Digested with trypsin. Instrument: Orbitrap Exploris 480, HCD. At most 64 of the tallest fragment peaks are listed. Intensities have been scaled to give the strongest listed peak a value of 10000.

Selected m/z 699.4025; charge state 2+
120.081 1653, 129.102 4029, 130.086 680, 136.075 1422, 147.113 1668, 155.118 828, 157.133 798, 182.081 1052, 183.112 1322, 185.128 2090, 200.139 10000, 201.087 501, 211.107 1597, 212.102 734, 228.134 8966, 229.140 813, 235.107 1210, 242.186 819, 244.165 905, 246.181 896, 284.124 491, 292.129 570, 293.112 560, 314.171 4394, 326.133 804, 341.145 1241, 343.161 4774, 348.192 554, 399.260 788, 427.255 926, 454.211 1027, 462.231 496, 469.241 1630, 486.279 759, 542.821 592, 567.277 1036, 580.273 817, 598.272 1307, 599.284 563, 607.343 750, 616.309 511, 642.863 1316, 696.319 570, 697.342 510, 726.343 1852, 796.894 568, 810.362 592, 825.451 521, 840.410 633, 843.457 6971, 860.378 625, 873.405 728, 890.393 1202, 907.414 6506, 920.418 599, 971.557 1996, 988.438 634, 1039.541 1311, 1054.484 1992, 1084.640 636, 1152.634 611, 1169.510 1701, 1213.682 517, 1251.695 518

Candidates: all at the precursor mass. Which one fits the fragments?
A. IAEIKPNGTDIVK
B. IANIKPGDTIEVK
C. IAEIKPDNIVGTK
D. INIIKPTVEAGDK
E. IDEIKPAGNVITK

Which one? A, IAEIKPNGTDIVK. Matching the b and y ions to the spectrum gives 16 for A, 8 for B, 13 for C, 4 for D and 3 for E.

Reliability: very strong, 99%
Matched peaks: 129.10 [y1-H2O], 130.09 [y1-NH3], 147.11 [y1], 157.13 [a2], 185.13 [b2], 246.18 [y2], 314.17 [b3], 399.26 [a4], 427.26 [b4], 486.28 [y9++], 542.82 [y10++], 607.34 [y11++], 642.86 [y12++], 825.45 [y8-H2O], 843.46 [y8], 971.56 [y9], 1039.54 [b10], 1084.64 [y10], 1152.63 [b11], 1213.68 [y11], 1251.70 [b12]